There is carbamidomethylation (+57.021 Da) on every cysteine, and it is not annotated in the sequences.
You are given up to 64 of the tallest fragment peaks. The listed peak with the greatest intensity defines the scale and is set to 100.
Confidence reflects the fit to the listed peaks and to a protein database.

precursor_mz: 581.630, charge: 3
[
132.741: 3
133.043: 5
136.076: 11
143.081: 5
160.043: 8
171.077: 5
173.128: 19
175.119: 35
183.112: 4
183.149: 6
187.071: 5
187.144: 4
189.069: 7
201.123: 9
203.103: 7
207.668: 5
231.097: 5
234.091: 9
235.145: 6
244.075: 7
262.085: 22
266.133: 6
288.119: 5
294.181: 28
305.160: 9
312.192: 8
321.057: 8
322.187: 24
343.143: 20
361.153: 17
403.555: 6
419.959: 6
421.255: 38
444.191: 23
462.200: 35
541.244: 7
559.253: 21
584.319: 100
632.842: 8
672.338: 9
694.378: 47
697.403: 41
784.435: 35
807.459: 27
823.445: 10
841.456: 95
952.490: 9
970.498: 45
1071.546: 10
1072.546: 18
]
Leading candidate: CTVTPLTEGSLYVFR - firm, 99%
Mods: only the fixed ones
Chemical formula: C78H123N19O24S
Bond coverage: 13 of 14
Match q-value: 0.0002
Source protein: Titin (Ttn, A2ASS6)
Position in protein: 15931-15945
Species: Mus musculus
Neutral mass: 1741.868 Da
Residues whose order the peaks leave open: C1-T2
Ions assigned:
m/z 584.319: y4
m/z 841.456: y7
m/z 970.498: y8
m/z 697.403: y5
m/z 421.255: y3
m/z 784.435: y6
m/z 175.119: y1
m/z 462.200: b4
m/z 294.181: TPL-H2O internal
m/z 322.187: y2
m/z 444.191: b4-H2O
m/z 262.085: b2
m/z 559.253: b5
m/z 343.143: b3-H2O
m/z 173.128: TV-CO internal
m/z 361.153: b3
m/z 136.076: imm. Y
m/z 1071.546: y9
m/z 823.445: y7-H2O
m/z 952.490: y8-H2O
m/z 305.160: y2-NH3
m/z 672.338: b6
m/z 201.123: TV internal
m/z 234.091: a2
m/z 312.192: TPL internal
m/z 541.244: b5-H2O
m/z 244.075: b2-H2O
m/z 203.103: TE-CO internal
m/z 288.119: TEG internal
m/z 231.097: TE internal
m/z 187.071: EG internal
m/z 133.043: a1
m/z 183.112: TV-H2O internal

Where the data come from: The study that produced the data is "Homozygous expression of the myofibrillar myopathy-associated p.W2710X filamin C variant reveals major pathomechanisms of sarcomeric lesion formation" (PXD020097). This sample is of Mus musculus origin. Sample details: material: soleus muscle fiber sarcoplasm, laser-microdissected; extract: tryptic digest. Proteins were digested with trypsin. MS instrument: Q Exactive.